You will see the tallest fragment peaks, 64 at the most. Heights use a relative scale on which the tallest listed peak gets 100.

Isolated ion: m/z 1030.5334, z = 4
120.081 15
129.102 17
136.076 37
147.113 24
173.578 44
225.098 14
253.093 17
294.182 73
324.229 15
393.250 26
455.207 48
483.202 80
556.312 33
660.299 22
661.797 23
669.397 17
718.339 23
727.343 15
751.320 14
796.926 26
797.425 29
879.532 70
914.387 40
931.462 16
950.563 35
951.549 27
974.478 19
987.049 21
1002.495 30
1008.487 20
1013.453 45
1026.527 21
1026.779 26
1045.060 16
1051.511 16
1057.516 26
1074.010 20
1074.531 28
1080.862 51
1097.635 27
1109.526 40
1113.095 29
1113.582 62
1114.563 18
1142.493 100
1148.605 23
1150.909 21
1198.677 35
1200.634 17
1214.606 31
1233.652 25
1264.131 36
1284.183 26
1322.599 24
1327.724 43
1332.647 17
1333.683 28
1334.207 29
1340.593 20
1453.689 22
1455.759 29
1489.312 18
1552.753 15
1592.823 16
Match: VMDHPGNYVEPTIVTGLAHDAPIVHQETFAPILYVFK
Chance of being right: 0.99
Molecular formula: C192H288N46O53S; Calculated mass: 4118.0976 Da; Share of listed intensity explained: 77%; Cleavages seen: 26 of 36; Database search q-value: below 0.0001; Source protein: Alpha-aminoadipic semialdehyde dehydrogenase (Aldh7a1, Q9DBF1); Position in protein: 401-437; Protein's organism: Mus musculus; Measured neutral mass: 4118.104 Da
Explained peaks: 147.113: y1; 294.182: y2; 393.250: y3; 556.312: y4; 669.397: y5; 879.532: y7; 950.563: y8; 1097.635: y9; 1198.677: y10; 1327.724: y11; 1592.823: y13; 796.926: y13++; 987.049: y17++; 1113.095: y19++; 1148.605: y20++; 1233.652: y22++; 1284.183: y23++; 1489.312: y27++; 483.202: b4; 751.320: b7; 914.387: b8; 1013.453: b9; 1142.493: b10; 1340.593: b12; 1453.689: b13; 727.343: b13++; 1552.753: b14; 1074.010: b20++; 1109.526: b21++; 1214.606: b23++; 1264.131: b24++; 1332.647: b25++; 931.462: b26+++; 974.478: b27+++; 1080.862: b30+++; 1150.909: b32+++; 129.102: y1-H2O; 1322.599: b12-H2O; 661.797: b12-H2O++; 718.339: b13-H2O++; 455.207: a4; 225.098: internal-DH-CO; 253.093: internal-DH; 324.229: internal-PIL; 660.299: internal-PGNYVE; 120.081: Imm-F; 136.076: Imm-Y; 797.425: y13++ 13C

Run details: Source species: Mus musculus. Sample details: material: lacrimal gland; strain: NOR/LtJ (NOD-derived); health: Sjögren's disease model (dry eye); time: 38 weeks of age; extract: urea lysate, S-Trap tryptic digest. Digested with trypsin. For these measurements the instrument was Orbitrap Fusion ETD and fragmentation was done by HCD.